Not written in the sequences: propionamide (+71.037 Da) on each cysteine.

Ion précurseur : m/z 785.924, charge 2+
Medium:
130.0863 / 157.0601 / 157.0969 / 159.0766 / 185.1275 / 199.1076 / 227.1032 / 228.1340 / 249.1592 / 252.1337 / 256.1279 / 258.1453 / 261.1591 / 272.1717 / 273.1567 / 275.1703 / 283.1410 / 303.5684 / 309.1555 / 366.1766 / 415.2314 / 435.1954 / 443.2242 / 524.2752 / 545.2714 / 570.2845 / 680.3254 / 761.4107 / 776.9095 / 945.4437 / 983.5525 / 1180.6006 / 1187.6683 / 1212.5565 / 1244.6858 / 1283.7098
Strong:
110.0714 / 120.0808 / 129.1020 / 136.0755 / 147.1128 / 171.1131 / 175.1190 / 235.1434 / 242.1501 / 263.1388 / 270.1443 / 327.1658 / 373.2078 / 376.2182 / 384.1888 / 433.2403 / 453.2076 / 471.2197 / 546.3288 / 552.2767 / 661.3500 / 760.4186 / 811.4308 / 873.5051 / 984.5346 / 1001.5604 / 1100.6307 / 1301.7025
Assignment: (fo)-QLGGSVQLVDIGTQK
Certainty: 90%
Lower-ranked matches: none close
PTMs: formylation on the N-terminus | Molecular formula: C67H115N19O24 | Share of listed intensity explained: 67% | Bond coverage: 14 of 14 | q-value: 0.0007 | From protein: Cytosolic non-specific dipeptidase (CNDP2, Q3ZC84) | Organism: Bos taurus
Assigned peaks: [(129.1020, "y1-H2O"), (130.0863, "y1-NH3"), (147.1128, "y1"), (157.0601, "b1"), (159.0766, "GT internal"), (171.1131, "LG internal"), (228.1340, "VQ internal"), (242.1501, "a2"), (252.1337, "b2-H2O"), (258.1453, "y2-NH3"), (270.1443, "b2"), (275.1703, "y2"), (309.1555, "b3-H2O"), (327.1658, "b3"), (366.1766, "b4-H2O"), (376.2182, "y3"), (384.1888, "b4"), (415.2314, "y4-H2O"), (433.2403, "y4"), (443.2242, "a5"), (453.2076, "b5-H2O"), (471.2197, "b5"), (546.3288, "y5"), (552.2767, "b6-H2O"), (570.2845, "b6"), (661.3500, "y6"), (760.4186, "y7"), (811.4308, "b8"), (873.5051, "y8"), (983.5525, "y9-H2O"), (984.5346, "y9-NH3"), (1001.5604, "y9"), (1100.6307, "y10"), (1187.6683, "y11"), (1244.6858, "y12"), (1301.7025, "y13")]

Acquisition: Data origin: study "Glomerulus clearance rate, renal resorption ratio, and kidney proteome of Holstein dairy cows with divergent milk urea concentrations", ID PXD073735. Origin (species): Bos taurus. Experimental condition: strain: German Holstein; material: kidney cortex and medulla; medium: total mixed ration, 15% crude protein. The proteins had been digested by trypsin. Spectrometer: Q Exactive HF.